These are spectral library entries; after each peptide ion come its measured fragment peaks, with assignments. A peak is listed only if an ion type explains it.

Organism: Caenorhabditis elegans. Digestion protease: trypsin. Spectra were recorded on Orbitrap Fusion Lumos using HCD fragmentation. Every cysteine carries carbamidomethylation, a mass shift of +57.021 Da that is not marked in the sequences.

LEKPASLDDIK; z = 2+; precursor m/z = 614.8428
129.102 | 34 y1-H2O
130.087 | 2 y1-NH3
147.113 | 6 y1
201.124 | 2 internal SL
215.139 | 11 a2
229.119 | 1 internal LD
240.135 | 13 internal EK-H2O
243.135 | 7 b2
258.146 | 3 internal EK
260.198 | 16 y2
353.223 | 2 b3-H2O
375.226 | 5 y3
429.736 | 4 y8^2+
484.240 | 5 internal PASLD
484.780 | 2 y9-H2O^2+
485.266 | 3 y9-NH3^2+
490.254 | 2 y4
493.782 | 18 y9^2+
549.302 | 2 y10-H2O^2+
558.304 | 2 y10^2+
599.269 | 16 internal PASLDD
603.332 | 2 y5
690.372 | 5 y6
761.406 | 8 y7
840.451 | 7 y8-H2O
841.438 | 2 y8-NH3
858.460 | 100 y8
968.558 | 1 y9-H2O
969.495 | 9 b9
986.554 | 13 y9
Reliability: firm

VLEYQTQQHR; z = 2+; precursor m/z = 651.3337
175.120 | 18 y1
185.165 | 55 a2
213.160 | 54 b2
342.204 | 29 b3
440.241 | 26 y3
480.738 | 35 y7^2+
536.259 | 21 y8-H2O^2+
601.799 | 26 y9^2+
669.343 | 48 y5
797.405 | 65 y6
960.464 | 69 y7
1089.508 | 100 y8
Reliability: firm

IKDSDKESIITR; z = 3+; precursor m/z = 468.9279
173.129 | 4 internal SI-CO
175.119 | 23 y1
195.131 | 5 y3^2+
201.124 | 4 internal SI
242.188 | 7 b2
244.129 | 12 internal KD
259.143 | 10 y2-NH3
276.167 | 26 y2
331.160 | 6 internal KDS
372.224 | 5 y3-NH3
389.252 | 63 y3
415.245 | 6 y7-NH3^2+
423.758 | 18 y7^2+
431.235 | 14 y11^3+
452.226 | 5 b8^2+
481.271 | 8 y8^2+
502.337 | 29 y4
515.778 | 8 y9-H2O^2+
524.789 | 29 y9^2+
573.296 | 22 y10-H2O^2+
582.302 | 100 y10^2+
589.370 | 95 y5
637.343 | 18 y11-H2O^2+
637.840 | 23 y11-NH3^2+
646.349 | 93 y11^2+
700.402 | 12 y6-H2O
718.413 | 77 y6
846.508 | 21 y7
961.539 | 9 y8
1048.564 | 11 y9
Reliability: firm

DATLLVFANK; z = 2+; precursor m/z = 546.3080
120.080 | 5 imm. F
129.102 | 10 y1-H2O
130.086 | 3 y1-NH3
147.112 | 8 y1
159.076 | 28 a2
185.164 | 3 internal LV-CO
187.071 | 29 b2
187.144 | 23 internal TL-CO
197.128 | 3 internal TL-H2O
199.180 | 5 internal LL-CO
213.159 | 7 internal LV
215.138 | 17 internal TL
219.111 | 4 internal FA
219.150 | 3 internal VF-CO
227.174 | 5 internal LL
243.144 | 4 y2-H2O
244.128 | 6 y2-NH3
247.143 | 7 internal VF
260.124 | 6 a3
261.155 | 25 y2
270.108 | 48 b3-H2O
288.119 | 40 b3
310.214 | 3 internal TLL-H2O
315.166 | 4 y3-NH3
318.183 | 4 internal VFA
328.223 | 6 internal TLL
332.193 | 23 y3
333.154 | 4 internal FAN
360.227 | 6 internal LVF
383.193 | 25 b4-H2O
401.204 | 12 b4
431.267 | 4 internal LVFA
462.236 | 4 y4-NH3
479.262 | 61 y4
496.279 | 7 b5-H2O
514.287 | 5 b5
537.302 | 5 precursor-H2O^2+
578.331 | 65 y5
595.345 | 3 b6-H2O
691.415 | 100 y6
804.497 | 34 y7
905.547 | 22 y8
Reliability: firm

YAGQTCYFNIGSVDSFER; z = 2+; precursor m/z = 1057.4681
136.076 | 13 imm. Y
175.120 | 15 y1
207.114 | 20 a2
235.108 | 26 b2
420.191 | 11 b4
451.234 | 8 y3
521.243 | 10 b5
538.265 | 58 y4
653.290 | 20 y5
839.395 | 14 y7
879.394 | 12 y8-NH3
896.416 | 100 y8
1009.498 | 26 y9
1123.542 | 49 y10
1270.602 | 44 y11
1271.614 | 47 y11 M+1
1433.677 | 29 y12
1434.679 | 38 y12 M+1
1593.714 | 20 y13
1594.709 | 33 y13 M+1
1694.766 | 22 y14
1695.758 | 31 y14 M+1
Reliability: firm

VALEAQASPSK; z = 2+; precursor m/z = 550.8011
129.103 | 2 y1-H2O
130.087 | 2 y1-NH3
143.118 | 27 a2
147.113 | 5 y1
157.134 | 6 internal AL-CO
171.114 | 54 b2
185.093 | 3 internal SP
185.129 | 7 internal AL
200.104 | 3 internal AQ
215.140 | 15 internal LE-CO
234.147 | 6 y2
243.136 | 22 internal LE
284.199 | 16 b3
314.173 | 9 y3-NH3
331.200 | 45 y3
344.685 | 4 y7^2+
385.208 | 4 internal ALEA
400.223 | 3 y4-H2O
413.243 | 5 b4
418.233 | 28 y4
465.753 | 7 y9^2+
489.271 | 25 y5
599.320 | 4 y6-H2O
600.306 | 12 y6-NH3
617.329 | 24 y6
671.345 | 4 y7-NH3
688.368 | 100 y7
799.401 | 13 y8-H2O
817.411 | 85 y8
930.495 | 81 y9
1001.532 | 42 y10
Reliability: firm